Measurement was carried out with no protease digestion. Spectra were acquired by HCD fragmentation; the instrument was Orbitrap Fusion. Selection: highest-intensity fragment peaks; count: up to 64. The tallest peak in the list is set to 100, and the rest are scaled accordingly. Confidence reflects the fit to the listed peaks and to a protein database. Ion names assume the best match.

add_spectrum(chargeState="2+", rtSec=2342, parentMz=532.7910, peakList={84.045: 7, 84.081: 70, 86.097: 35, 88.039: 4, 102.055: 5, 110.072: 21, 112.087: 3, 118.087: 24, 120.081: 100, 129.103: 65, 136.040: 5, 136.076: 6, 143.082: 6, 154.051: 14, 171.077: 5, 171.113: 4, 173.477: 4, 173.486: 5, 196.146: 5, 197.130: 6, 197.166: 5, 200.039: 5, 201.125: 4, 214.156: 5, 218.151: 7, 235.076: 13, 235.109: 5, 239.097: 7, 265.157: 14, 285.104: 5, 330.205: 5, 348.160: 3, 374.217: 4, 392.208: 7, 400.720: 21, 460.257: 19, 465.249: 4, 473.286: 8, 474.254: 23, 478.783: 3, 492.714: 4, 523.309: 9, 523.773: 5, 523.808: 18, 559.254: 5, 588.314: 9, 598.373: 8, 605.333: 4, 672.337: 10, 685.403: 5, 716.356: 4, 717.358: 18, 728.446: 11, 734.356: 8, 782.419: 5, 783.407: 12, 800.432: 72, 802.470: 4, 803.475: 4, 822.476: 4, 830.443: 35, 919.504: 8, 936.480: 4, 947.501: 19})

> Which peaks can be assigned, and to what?
y1 118.087 | y2 265.157 | y8 936.480 | b5 598.373 | b6 685.403 | b7 800.432 | b7^2 400.720 | b8 947.501 | b8^2 474.254 | b7-H2O 782.419 | b7-NH3 783.407 | b7-NH3^2 392.208 | b8-H2O^2 465.249 | a8 919.504 | E-H2O immonium 84.045 | K-NH3 immonium 84.081 | L/I immonium 86.097 | D immonium 88.039 | E immonium 102.055 | R-NH3 immonium 112.087 | F immonium 120.081

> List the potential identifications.
KLRAESDFV
Est. probability: 0.99

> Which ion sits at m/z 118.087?
What appears at m/z 118.087 is y1, namely the last residue (V), charge 1+.

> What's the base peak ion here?
m/z 120.081 is identified as F immonium, representing the immonium ion of phenylalanine.